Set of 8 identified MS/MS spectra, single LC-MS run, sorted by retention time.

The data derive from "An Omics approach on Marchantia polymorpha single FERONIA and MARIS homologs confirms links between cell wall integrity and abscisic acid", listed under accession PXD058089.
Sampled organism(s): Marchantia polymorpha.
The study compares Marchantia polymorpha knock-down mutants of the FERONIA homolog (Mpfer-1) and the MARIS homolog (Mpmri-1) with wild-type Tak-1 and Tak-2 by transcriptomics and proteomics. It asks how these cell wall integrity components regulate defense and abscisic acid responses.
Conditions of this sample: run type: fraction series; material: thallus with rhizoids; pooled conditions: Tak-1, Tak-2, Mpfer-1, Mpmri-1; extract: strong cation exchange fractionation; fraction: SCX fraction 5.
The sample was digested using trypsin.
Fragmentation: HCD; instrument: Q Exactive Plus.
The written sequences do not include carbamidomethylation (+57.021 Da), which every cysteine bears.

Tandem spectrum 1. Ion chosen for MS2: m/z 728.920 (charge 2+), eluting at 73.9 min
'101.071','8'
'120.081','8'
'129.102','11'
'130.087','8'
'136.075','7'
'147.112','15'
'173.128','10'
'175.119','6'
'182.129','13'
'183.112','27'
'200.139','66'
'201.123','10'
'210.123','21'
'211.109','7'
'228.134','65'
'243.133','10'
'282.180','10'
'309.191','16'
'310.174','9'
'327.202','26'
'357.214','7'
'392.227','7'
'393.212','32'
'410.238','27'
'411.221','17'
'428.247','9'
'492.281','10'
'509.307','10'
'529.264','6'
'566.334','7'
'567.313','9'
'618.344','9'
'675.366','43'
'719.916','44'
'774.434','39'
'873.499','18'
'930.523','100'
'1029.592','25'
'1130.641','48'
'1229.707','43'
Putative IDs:
  QVVTVGVVGGSDLVK | 0.99
Modifications: none | Elemental formula: C64H113N17O21 | Bonds covered: 9 of 14 | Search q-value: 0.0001 | Residues the ladder does not order: Q1-V2, G10-V14
Explained peaks:
'101.071','8' <a1>
'120.081','8' <?>
'129.102','11' <y1-H2O>
'130.087','8' <y1-NH3>
'136.075','7' <?>
'147.112','15' <y1>
'173.128','10' <VT-CO internal>
'175.119','6' <?>
'182.129','13' <?>
'183.112','27' <VT-H2O internal>
'200.139','66' <a2>
'201.123','10' <VT internal>
'210.123','21' <b2-H2O>
'211.109','7' <b2-NH3>
'228.134','65' <b2>
'243.133','10' <?>
'282.180','10' <?>
'309.191','16' <b3-H2O>
'310.174','9' <b3-NH3>
'327.202','26' <b3>
'357.214','7' <VTVG internal>
'392.227','7' <?>
'393.212','32' <?>
'410.238','27' <b4-H2O>
'411.221','17' <b4-NH3>
'428.247','9' <b4>
'492.281','10' <?>
'509.307','10' <b5-H2O>
'529.264','6' <?>
'566.334','7' <b6-H2O>
'567.313','9' <b6-NH3>
'618.344','9' <y6>
'675.366','43' <y7>
'719.916','44' <prec-H2O++>
'774.434','39' <y8>
'873.499','18' <y9>
'930.523','100' <y10>
'1029.592','25' <y11>
'1130.641','48' <y12>
'1229.707','43' <y13>

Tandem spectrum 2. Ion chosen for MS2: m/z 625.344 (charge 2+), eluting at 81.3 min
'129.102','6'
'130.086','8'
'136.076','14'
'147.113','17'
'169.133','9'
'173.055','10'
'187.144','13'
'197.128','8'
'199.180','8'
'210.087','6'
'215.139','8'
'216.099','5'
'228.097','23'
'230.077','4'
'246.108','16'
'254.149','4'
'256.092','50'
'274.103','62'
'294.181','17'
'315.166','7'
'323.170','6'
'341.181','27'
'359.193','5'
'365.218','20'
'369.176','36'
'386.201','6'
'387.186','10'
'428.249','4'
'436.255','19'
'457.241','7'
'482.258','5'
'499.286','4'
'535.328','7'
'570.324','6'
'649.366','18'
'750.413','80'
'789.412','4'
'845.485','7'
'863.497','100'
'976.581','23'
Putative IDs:
  DGTILTNVAAFK | 0.99
Modifications: none | Elemental formula: C56H92N14O18 | Bonds covered: 10 of 11 | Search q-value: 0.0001 | From protein: Thiol-disulfide oxidoreductase DCC (Mp_5g15440, A0AAF6BIN5) | Residues the ladder does not order: D1-G2
Explained peaks:
'129.102','6' <y1-H2O>
'130.086','8' <y1-NH3>
'136.076','14' <?>
'147.113','17' <y1>
'169.133','9' <?>
'173.055','10' <b2>
'187.144','13' <TI-CO internal>
'197.128','8' <TI-H2O internal>
'199.180','8' <?>
'210.087','6' <?>
'215.139','8' <TI internal>
'216.099','5' <TN internal>
'228.097','23' <?>
'230.077','4' <?>
'246.108','16' <a3>
'254.149','4' <?>
'256.092','50' <b3-H2O>
'274.103','62' <b3>
'294.181','17' <y2>
'315.166','7' <TNV internal>
'323.170','6' <?>
'341.181','27' <?>
'359.193','5' <a4>
'365.218','20' <y3>
'369.176','36' <b4-H2O>
'386.201','6' <TNVA internal>
'387.186','10' <b4>
'428.249','4' <LTNV internal>
'436.255','19' <y4>
'457.241','7' <?>
'482.258','5' <b5-H2O>
'499.286','4' <?>
'535.328','7' <y5>
'570.324','6' <?>
'649.366','18' <y6>
'750.413','80' <y7>
'789.412','4' <?>
'845.485','7' <y8-H2O>
'863.497','100' <y8>
'976.581','23' <y9>

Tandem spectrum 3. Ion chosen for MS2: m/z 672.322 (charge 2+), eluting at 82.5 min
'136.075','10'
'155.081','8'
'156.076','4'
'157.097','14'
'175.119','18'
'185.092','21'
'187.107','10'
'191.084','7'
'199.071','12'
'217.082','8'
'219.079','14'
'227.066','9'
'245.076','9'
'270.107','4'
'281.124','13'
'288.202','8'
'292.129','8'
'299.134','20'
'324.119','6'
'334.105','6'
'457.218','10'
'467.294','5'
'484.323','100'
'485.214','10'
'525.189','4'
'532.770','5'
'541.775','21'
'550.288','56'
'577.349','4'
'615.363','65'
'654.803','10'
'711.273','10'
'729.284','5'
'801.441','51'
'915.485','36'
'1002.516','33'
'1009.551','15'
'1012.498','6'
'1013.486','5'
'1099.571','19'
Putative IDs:
  EDPSNWMPVLR | 0.99
Modifications: none | Elemental formula: C59H90N16O18S | Bonds covered: 8 of 10 | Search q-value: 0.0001 | Residues the ladder does not order: E1-D2, P8-V9
Explained peaks:
'136.075','10' <?>
'155.081','8' <?>
'156.076','4' <?>
'157.097','14' <PS-CO internal>
'175.119','18' <y1>
'185.092','21' <PS internal>
'187.107','10' <?>
'191.084','7' <?>
'199.071','12' <?>
'217.082','8' <a2>
'219.079','14' <?>
'227.066','9' <b2-H2O>
'245.076','9' <b2>
'270.107','4' <?>
'281.124','13' <PSN-H2O internal>
'288.202','8' <y2>
'292.129','8' <?>
'299.134','20' <PSN internal>
'324.119','6' <b3-H2O>
'334.105','6' <?>
'457.218','10' <?>
'467.294','5' <y4-NH3>
'484.323','100' <y4>
'485.214','10' <PSNW internal>
'525.189','4' <b5-H2O>
'532.770','5' <?>
'541.775','21' <y9-NH3++>
'550.288','56' <y9++>
'577.349','4' <?>
'615.363','65' <y5>
'654.803','10' <?>
'711.273','10' <b6-H2O>
'729.284','5' <b6>
'801.441','51' <y6>
'915.485','36' <y7>
'1002.516','33' <y8>
'1009.551','15' <?>
'1012.498','6' <?>
'1013.486','5' <?>
'1099.571','19' <y9>

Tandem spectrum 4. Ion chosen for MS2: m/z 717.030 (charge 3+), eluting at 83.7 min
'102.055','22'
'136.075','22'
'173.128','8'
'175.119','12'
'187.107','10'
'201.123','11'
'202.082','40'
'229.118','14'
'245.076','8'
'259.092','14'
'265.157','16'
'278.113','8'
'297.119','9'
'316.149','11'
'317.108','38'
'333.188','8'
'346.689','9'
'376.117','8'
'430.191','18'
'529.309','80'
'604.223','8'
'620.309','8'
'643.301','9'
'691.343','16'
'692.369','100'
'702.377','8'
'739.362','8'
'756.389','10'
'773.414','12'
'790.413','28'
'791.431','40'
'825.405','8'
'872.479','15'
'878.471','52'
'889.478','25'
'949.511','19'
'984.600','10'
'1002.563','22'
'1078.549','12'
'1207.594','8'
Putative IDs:
  ENAQSLLSVEEASVYPVSAR | 0.99
Modifications: none | Elemental formula: C92H149N25O34 | Bonds covered: 10 of 19 | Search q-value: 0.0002 | From protein: G domain-containing protein (AXG93_509s1460, A0A176WAI1) | Residues the ladder does not order: E1-L6, S8-V9, S13-V14, P16-V17, S18-A19
Explained peaks:
'102.055','22' <a1>
'136.075','22' <imm(Y)>
'173.128','8' <SL-CO internal>
'175.119','12' <y1>
'187.107','10' <SV internal>
'201.123','11' <SL internal>
'202.082','40' <?>
'229.118','14' <VE internal>
'245.076','8' <?>
'259.092','14' <EE internal>
'265.157','16' <y5++>
'278.113','8' <?>
'297.119','9' <b3-H2O>
'316.149','11' <SVE internal>
'317.108','38' <?>
'333.188','8' <y3>
'346.689','9' <y6++>
'376.117','8' <?>
'430.191','18' <?>
'529.309','80' <y5>
'604.223','8' <?>
'620.309','8' <?>
'643.301','9' <b6>
'691.343','16' <?>
'692.369','100' <y6>
'702.377','8' <?>
'739.362','8' <b7-NH3>
'756.389','10' <b7>
'773.414','12' <?>
'790.413','28' <?>
'791.431','40' <?>
'825.405','8' <b8-H2O>
'872.479','15' <?>
'878.471','52' <y8>
'889.478','25' <?>
'949.511','19' <y9>
'984.600','10' <?>
'1002.563','22' <?>
'1078.549','12' <y10>
'1207.594','8' <y11>
Probably co-isolated: NSDILVVACALEK, 2+, precursor 716.38. Ions: b2 202.082, b3 317.108, b4 430.191, y5 620.309, y6 691.343, y7 790.413, y8 889.478, y9 1002.563

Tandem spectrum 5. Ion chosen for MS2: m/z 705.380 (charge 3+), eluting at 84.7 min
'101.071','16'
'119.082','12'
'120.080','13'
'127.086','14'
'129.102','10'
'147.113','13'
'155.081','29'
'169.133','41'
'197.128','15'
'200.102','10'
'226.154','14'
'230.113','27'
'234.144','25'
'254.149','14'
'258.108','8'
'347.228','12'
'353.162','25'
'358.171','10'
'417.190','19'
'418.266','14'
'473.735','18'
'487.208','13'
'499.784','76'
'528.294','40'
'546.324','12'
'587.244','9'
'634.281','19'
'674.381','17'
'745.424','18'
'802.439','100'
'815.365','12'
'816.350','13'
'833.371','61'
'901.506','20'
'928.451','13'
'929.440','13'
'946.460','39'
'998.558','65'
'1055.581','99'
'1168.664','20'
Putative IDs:
  TQQEFAQLLGPVGAQQALSK | 0.99
Modifications: none | Elemental formula: C93H152N26O30 | Bonds covered: 17 of 19 | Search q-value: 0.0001 | Residues the ladder does not order: T1-Q2, A6-Q7
Explained peaks:
'101.071','16' <imm(Q)>
'119.082','12' <?>
'120.080','13' <imm(F)>
'127.086','14' <GP-CO internal>
'129.102','10' <y1-H2O>
'147.113','13' <y1>
'155.081','29' <GP internal>
'169.133','41' <PV-CO internal>
'197.128','15' <PV internal>
'200.102','10' <AQ internal>
'226.154','14' <?>
'230.113','27' <b2>
'234.144','25' <y2>
'254.149','14' <GPV internal>
'258.108','8' <QE internal>
'347.228','12' <y3>
'353.162','25' <?>
'358.171','10' <b3>
'417.190','19' <?>
'418.266','14' <y4>
'473.735','18' <?>
'487.208','13' <b4>
'499.784','76' <y10++>
'528.294','40' <y11++>
'546.324','12' <y5>
'587.244','9' <?>
'634.281','19' <b5>
'674.381','17' <y6>
'745.424','18' <y7>
'802.439','100' <y8>
'815.365','12' <b7-H2O>
'816.350','13' <b7-NH3>
'833.371','61' <b7>
'901.506','20' <y9>
'928.451','13' <b8-H2O>
'929.440','13' <b8-NH3>
'946.460','39' <b8>
'998.558','65' <y10>
'1055.581','99' <y11>
'1168.664','20' <y12>

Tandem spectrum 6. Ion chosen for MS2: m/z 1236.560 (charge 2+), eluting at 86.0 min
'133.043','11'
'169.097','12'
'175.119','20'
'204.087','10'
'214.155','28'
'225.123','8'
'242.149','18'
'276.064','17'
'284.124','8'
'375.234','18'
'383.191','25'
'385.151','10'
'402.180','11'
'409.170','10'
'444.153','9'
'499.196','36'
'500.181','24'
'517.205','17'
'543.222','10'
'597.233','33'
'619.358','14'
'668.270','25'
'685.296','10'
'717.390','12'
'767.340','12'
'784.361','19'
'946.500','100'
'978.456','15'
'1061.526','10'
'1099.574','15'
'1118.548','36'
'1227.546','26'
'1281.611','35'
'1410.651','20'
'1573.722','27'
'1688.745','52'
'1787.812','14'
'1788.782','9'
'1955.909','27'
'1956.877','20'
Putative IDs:
  QICDPAVDYEYGDPTEMLTVR | 0.99
Modifications: only the fixed ones | Elemental formula: C106H162N26O38S2 | Bonds covered: 14 of 20 | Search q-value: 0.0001 | Residues the ladder does not order: Q1-I2, P5-A6, P14-E16, M17-L18, T19-V20
Explained peaks:
'133.043','11' <imm(C(cam))>
'169.097','12' <PA internal>
'175.119','20' <y1>
'204.087','10' <?>
'214.155','28' <a2>
'225.123','8' <b2-NH3>
'242.149','18' <b2>
'276.064','17' <CD internal>
'284.124','8' <DPA internal>
'375.234','18' <y3>
'383.191','25' <DPAV internal>
'385.151','10' <b3-NH3>
'402.180','11' <b3>
'409.170','10' <?>
'444.153','9' <CDPA internal>
'499.196','36' <b4-H2O>
'500.181','24' <b4-NH3>
'517.205','17' <b4>
'543.222','10' <?>
'597.233','33' <b5-NH3>
'619.358','14' <y5>
'668.270','25' <b6-NH3>
'685.296','10' <b6>
'717.390','12' <?>
'767.340','12' <b7-NH3>
'784.361','19' <b7>
'946.500','100' <y8>
'978.456','15' <y17++>
'1061.526','10' <y9>
'1099.574','15' <?>
'1118.548','36' <y10>
'1227.546','26' <prec-H2O++>
'1281.611','35' <y11>
'1410.651','20' <y12>
'1573.722','27' <y13>
'1688.745','52' <y14>
'1787.812','14' <y15>
'1788.782','9' <?>
'1955.909','27' <y17>
'1956.877','20' <?>

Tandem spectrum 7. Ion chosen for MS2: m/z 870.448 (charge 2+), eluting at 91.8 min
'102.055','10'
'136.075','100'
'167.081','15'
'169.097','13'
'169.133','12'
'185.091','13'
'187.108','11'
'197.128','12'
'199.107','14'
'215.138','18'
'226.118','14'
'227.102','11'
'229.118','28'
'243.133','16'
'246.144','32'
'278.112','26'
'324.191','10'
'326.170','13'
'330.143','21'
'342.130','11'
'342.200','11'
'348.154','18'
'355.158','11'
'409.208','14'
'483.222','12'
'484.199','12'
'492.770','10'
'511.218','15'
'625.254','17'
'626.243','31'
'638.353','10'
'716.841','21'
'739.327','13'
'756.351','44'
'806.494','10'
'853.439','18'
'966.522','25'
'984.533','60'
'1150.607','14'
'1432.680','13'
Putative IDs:
  TPTVGSLSQLPSYYNL | 0.90
Modifications: none | Elemental formula: C79H122N18O26 | Bonds covered: 4 of 15 | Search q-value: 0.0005 | Residues the ladder does not order: T1-P2, T3-L10, P11-Y13, N15-L16
Explained peaks:
'102.055','10' <?>
'136.075','100' <imm(Y)>
'167.081','15' <PS-H2O internal>
'169.097','13' <?>
'169.133','12' <?>
'185.091','13' <PS internal>
'187.108','11' <?>
'197.128','12' <?>
'199.107','14' <b2>
'215.138','18' <?>
'226.118','14' <?>
'227.102','11' <?>
'229.118','28' <y2-NH3>
'243.133','16' <?>
'246.144','32' <y2>
'278.112','26' <YN internal>
'324.191','10' <?>
'326.170','13' <?>
'330.143','21' <PSY-H2O internal>
'342.130','11' <?>
'342.200','11' <?>
'348.154','18' <PSY internal>
'355.158','11' <?>
'409.208','14' <y3>
'483.222','12' <?>
'484.199','12' <?>
'492.770','10' <?>
'511.218','15' <PSYY internal>
'625.254','17' <?>
'626.243','31' <?>
'638.353','10' <b7-H2O>
'716.841','21' <?>
'739.327','13' <y6-NH3>
'756.351','44' <y6>
'806.494','10' <?>
'853.439','18' <b9-H2O>
'966.522','25' <b10-H2O>
'984.533','60' <b10>
'1150.607','14' <b12-H2O>
'1432.680','13' <?>

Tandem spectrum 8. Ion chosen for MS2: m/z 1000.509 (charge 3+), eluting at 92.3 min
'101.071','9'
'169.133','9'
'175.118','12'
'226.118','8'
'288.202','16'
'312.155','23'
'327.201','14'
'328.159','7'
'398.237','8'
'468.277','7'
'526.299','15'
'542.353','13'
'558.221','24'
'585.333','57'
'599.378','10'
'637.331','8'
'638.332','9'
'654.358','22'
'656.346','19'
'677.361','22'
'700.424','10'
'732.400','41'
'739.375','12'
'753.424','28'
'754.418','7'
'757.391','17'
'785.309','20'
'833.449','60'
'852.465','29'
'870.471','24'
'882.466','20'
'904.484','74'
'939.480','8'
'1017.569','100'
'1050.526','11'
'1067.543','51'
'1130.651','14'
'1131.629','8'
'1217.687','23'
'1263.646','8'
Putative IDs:
  VVQAQQVEGQPVDMDSASIIATFPAELR | 0.99
Modifications: none | Elemental formula: C130H211N35O44S | Bonds covered: 17 of 27 | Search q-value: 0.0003 | Residues the ladder does not order: V1-Q3, P11-A17, P24-E26
Explained peaks:
'101.071','9' <imm(Q)>
'169.133','9' <?>
'175.118','12' <y1>
'226.118','8' <QP internal>
'288.202','16' <y2>
'312.155','23' <PVD internal>
'327.201','14' <b3>
'328.159','7' <QAQ internal>
'398.237','8' <b4>
'468.277','7' <?>
'526.299','15' <b5>
'542.353','13' <?>
'558.221','24' <PVDMD internal>
'585.333','57' <y5>
'599.378','10' <?>
'637.331','8' <b6-NH3>
'638.332','9' <?>
'654.358','22' <b6>
'656.346','19' <?>
'677.361','22' <?>
'700.424','10' <?>
'732.400','41' <y6>
'739.375','12' <?>
'753.424','28' <b7>
'754.418','7' <?>
'757.391','17' <?>
'785.309','20' <?>
'833.449','60' <y7>
'852.465','29' <?>
'870.471','24' <?>
'882.466','20' <b8>
'904.484','74' <y8>
'939.480','8' <b9>
'1017.569','100' <y9>
'1050.526','11' <b10-NH3>
'1067.543','51' <b10>
'1130.651','14' <y10>
'1131.629','8' <?>
'1217.687','23' <y11>
'1263.646','8' <?>